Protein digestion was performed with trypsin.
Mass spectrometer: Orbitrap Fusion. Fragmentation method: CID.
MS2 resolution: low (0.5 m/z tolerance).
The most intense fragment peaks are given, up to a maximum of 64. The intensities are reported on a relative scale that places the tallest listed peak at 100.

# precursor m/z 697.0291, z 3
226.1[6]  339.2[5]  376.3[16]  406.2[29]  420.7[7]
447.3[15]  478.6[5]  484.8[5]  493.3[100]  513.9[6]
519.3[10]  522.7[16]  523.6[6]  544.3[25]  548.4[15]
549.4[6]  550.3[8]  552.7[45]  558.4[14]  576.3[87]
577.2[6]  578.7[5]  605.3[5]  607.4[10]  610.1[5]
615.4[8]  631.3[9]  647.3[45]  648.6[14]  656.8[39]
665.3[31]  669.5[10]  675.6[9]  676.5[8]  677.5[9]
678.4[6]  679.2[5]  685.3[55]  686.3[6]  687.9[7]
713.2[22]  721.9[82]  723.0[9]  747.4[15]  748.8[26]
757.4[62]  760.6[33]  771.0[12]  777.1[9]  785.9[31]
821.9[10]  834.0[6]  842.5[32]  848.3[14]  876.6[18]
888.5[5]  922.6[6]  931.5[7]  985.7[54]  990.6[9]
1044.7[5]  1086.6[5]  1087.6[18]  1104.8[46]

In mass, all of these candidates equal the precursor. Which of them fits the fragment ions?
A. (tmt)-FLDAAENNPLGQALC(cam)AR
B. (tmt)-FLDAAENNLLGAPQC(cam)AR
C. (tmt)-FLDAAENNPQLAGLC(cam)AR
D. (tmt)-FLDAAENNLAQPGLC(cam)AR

The answer is C.

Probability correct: 99%
Assignments: 406.2: y3; 493.3: y9²⁺; 519.3: y4; 550.3: y10²⁺; 552.7: b8²⁺; 558.4: y5-H2O; 576.3: y5; 577.2: y5 13C; 605.3: b3; 607.4: y11²⁺; 647.3: y6; 665.3: b10²⁺; 713.2: b11-H2O²⁺; 721.9: b11²⁺; 747.4: b5; 757.4: b12²⁺; 760.6: y7; 777.1: b13-H2O²⁺; 785.9: b13²⁺; 842.5: b14²⁺; 876.6: b6; 888.5: y8; 922.6: b15²⁺; 985.7: y9; 990.6: b7; 1086.6: b8-H2O; 1104.8: b8